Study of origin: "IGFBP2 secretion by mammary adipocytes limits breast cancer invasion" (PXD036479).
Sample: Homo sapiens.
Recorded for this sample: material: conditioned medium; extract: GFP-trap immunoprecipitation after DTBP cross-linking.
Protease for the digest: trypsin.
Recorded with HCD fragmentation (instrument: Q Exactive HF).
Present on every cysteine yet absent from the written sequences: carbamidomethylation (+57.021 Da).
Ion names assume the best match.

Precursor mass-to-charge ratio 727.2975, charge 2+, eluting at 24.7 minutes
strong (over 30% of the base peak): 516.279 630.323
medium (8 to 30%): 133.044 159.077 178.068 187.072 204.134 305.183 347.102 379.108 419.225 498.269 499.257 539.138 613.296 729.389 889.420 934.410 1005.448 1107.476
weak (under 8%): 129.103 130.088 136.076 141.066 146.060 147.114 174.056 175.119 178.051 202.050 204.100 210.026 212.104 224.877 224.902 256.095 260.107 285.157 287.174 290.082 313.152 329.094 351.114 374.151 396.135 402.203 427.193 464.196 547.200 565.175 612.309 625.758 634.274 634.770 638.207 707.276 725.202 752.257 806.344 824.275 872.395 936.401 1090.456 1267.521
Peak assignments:
y5	516.279
y6	630.323
imm(C(cam))	133.044
y8	889.420
y7	729.389
y3	305.183
y2	204.134
internal CW[Dioxidation]	379.108
b3	347.102
y5-NH3	499.257
b2	187.072
y4	419.225
internal CW[Dioxidation]C	539.138
a2	159.077
y5-H2O	498.269
y9	1107.476
y6-NH3	613.296
y10	1267.521
internal NP	212.104
y1-H2O	129.103
internal CW[Dioxidation]-CO	351.114
y6-H2O	612.309
y9-NH3	1090.456
internal CV	260.107
internal PNT	313.152
y4-NH3	402.203
b4	565.175
internal CVN	374.151
y1	147.114
y1-NH3	130.088
y8-NH3	872.395
internal CW[Dioxidation]CV	638.207
b5	725.202
y3-H2O	287.174
y10-NH3++	625.758
b6	824.275
internal NPNT	427.193
internal EC	290.082
b3-H2O	329.094
Leading candidate: GECW[Dioxidation]CVNPNTGK
Certainty: highly likely, 90%
Runners-up: nothing close
Mods: dioxidation on W4 | Calculated monoisotopic mass: 1452.5762 Da | Error: +2.9 ppm | Explained intensity: 77% | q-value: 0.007 | Source protein: Insulin-like growth factor-binding protein 2 (IGFBP2, P18065) | Location: 281-292 | Organism: Homo sapiens | Neutral mass: 1452.580 Da